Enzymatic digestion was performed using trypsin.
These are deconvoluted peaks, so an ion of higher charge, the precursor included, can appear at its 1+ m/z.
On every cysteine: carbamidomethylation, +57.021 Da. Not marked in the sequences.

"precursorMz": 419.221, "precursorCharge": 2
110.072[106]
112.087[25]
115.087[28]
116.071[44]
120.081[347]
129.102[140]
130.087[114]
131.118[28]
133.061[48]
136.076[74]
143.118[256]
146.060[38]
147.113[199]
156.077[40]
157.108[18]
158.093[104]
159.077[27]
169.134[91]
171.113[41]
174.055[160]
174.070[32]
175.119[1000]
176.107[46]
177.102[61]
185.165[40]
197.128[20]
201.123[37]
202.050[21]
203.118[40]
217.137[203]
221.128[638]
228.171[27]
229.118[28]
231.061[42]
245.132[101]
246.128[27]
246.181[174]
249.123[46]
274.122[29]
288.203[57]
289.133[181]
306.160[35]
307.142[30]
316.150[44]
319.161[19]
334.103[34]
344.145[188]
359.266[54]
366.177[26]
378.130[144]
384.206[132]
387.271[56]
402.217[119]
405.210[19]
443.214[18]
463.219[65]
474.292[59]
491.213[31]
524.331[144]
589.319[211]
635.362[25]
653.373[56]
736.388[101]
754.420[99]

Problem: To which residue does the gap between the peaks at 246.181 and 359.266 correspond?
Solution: The match is leucine or isoleucine (L/I): gap 113.085, residue mass 113.084.

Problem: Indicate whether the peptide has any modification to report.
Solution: No, there is none to report.

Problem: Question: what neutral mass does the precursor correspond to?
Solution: The m/z less the proton mass (1.00728), all multiplied by 2, is 836.427 Da.

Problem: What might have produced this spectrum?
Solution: {"TFDDIVK": "99%"}

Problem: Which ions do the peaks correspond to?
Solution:
a2	221.128
imm. F	120.081
y5	589.319
y1	147.113
DDI internal	344.145
y2	246.181
FDD internal	378.130
y1-18	129.102
y1-17	130.087
y6	736.388
y4	474.292
y3	359.266
b2	249.123
FDDI internal	491.213
y2-18	228.171
DDIV internal	443.214

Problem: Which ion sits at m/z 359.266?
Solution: The peak at m/z 359.266 is assigned to y3, which represents the last 3 residues (IVK), charge 1+.

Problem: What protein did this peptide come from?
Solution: Ras-related protein Rab-10 (LOC118272694, A0A2H1W7T4, Spodoptera frugiperda), residues 96 to 102 (shared; other genes: 1).

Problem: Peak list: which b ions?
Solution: b2.

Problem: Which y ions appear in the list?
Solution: y1, y2, y3, y4, y5 and y6.